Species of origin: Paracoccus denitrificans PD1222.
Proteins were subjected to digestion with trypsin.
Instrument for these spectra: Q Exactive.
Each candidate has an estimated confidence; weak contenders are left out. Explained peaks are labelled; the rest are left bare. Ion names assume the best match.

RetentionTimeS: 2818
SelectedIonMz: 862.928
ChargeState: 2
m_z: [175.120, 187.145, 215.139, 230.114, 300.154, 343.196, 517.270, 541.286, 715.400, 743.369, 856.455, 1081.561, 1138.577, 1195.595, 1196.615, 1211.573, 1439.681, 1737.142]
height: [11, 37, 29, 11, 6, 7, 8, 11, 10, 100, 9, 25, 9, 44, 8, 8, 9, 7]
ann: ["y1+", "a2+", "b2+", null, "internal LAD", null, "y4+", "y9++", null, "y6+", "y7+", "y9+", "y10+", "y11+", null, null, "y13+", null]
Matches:
- TLADEGGPQLPEDQVR [99%]
Bond coverage: 9 of 15
Organism: Paracoccus denitrificans
Measured neutral mass: 1723.841 Da
Order not shown by the fragments: T1-L2, D4-E5, P8-Q9, P11-E12, D13-V15